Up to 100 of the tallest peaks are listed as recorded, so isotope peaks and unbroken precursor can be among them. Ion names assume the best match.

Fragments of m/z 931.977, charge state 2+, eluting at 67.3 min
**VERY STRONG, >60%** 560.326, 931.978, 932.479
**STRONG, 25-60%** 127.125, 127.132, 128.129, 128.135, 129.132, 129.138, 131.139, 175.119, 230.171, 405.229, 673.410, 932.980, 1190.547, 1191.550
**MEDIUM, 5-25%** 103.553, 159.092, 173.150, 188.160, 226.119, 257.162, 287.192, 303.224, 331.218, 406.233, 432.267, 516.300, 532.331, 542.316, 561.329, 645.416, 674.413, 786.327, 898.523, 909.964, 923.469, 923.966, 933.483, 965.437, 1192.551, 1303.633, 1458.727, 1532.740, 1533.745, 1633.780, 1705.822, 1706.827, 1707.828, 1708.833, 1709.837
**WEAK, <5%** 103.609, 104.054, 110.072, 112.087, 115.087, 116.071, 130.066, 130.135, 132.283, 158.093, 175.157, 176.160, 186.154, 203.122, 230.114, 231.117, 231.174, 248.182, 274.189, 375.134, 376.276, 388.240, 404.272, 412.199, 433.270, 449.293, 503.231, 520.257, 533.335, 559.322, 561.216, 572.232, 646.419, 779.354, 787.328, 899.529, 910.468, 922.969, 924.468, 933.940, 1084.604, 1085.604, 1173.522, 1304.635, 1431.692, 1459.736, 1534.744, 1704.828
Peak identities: 175.119 y_1 | 274.189 y_2 | 405.229 y_3 | 520.257 y_4 | 779.354 y_6 | 965.437 y_7 | 1190.547 y_9 | 1303.633 y_10 | 1431.692 y_11 | 1532.740 y_12 | 331.218 b_1 | 432.267 b_2 | 560.326 b_3 | 673.410 b_4 | 898.523 b_6 | 1084.604 b_7 | 1458.727 b_10 | 158.093 y_1-NH3 | 257.162 y_2-NH3 | 503.231 y_4-NH3 | 1173.522 y_9-NH3 | 542.316 b_3-H2O | 303.224 a_1 | 404.272 a_2 | 532.331 a_3 | 645.416 a_4 | 922.969 precursor-H2O++ | 923.469 precursor-NH3++ | 931.978 precursor++ | 203.122 internal MV-CO | 226.119 internal PQ | 230.114 internal TQ | 231.117 internal MV | 375.134 internal C[Carbamidomethyl]VD | 412.199 internal PQW | 561.216 internal WC[Carbamidomethyl]VD | 572.232 internal PQWC[Carbamidomethyl] | 786.327 internal PQWC[Carbamidomethyl]VD | 104.054 immonium M | 112.087 immonium R-NH3 | 159.092 immonium W | 230.171 tag ion | 127.125 reporter ion | 127.132 reporter ion | 128.129 reporter ion | 128.135 reporter ion | 129.132 reporter ion | 129.138 reporter ion | 130.135 reporter ion | 131.139 reporter ion | 231.174 tag ion isotope | 406.233 y_3 isotope | 433.270 b_2 isotope | 533.335 a_3 isotope | 561.329 b_3 isotope | 646.419 a_4 isotope | 674.413 b_4 isotope | 787.328 internal PQWC[Carbamidomethyl]VD isotope | 899.529 b_6 isotope | 923.966 precursor-NH3++ isotope | 924.468 precursor-NH3++ 2nd isotope | 932.479 precursor++ isotope | 932.980 precursor++ 2nd isotope | 933.483 precursor++ 3rd isotope | 1085.604 b_7 isotope | 1191.550 y_9 isotope | 1192.551 y_9 2nd isotope | 1304.635 y_10 isotope | 1459.736 b_10 isotope | 1533.745 y_12 isotope | 1534.744 y_12 2nd isotope
ID: [TMT6plex]-TTQIPQWC[Carbamidomethyl]VDMVR
ID confidence: near certain, 99%
Runners-up: none close
Chemical formula: C78[13C]4H132N21[15N]O23S2
Order not shown by the fragments: P5-Q6, C8-V9

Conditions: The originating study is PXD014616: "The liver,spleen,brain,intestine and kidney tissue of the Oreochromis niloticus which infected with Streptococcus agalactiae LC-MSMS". Source organism: Oreochromis niloticus niloticus. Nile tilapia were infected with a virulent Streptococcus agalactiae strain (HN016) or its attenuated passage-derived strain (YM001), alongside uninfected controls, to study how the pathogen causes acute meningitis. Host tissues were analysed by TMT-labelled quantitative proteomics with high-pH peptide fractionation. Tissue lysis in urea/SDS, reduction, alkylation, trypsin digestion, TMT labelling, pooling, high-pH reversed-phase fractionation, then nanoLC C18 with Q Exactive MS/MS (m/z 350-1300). The digesting enzyme was trypsin. How were the spectra acquired? On Q Exactive, using HCD.